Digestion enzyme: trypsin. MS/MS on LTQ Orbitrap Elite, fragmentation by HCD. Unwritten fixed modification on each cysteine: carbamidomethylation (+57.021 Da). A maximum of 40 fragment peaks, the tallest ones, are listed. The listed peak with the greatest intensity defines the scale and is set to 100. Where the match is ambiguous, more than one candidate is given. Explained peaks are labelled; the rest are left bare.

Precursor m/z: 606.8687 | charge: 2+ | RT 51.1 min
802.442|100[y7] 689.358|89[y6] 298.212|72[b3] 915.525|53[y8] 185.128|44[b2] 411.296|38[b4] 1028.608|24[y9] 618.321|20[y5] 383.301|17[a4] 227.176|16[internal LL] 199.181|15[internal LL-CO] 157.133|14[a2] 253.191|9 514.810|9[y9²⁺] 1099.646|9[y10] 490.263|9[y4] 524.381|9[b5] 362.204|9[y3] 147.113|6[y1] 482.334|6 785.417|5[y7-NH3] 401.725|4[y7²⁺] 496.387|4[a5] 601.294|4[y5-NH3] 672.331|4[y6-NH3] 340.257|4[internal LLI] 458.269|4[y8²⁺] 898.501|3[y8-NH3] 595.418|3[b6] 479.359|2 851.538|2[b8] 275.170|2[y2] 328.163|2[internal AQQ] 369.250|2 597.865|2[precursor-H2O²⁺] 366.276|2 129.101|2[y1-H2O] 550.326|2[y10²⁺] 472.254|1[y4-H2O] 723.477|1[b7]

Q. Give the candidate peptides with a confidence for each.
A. LALLIAQQSQK (99%)

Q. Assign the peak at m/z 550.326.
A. The signal at m/z 550.326 corresponds to y10²⁺, namely the last 10 residues (ALLIAQQSQK), charge 2+.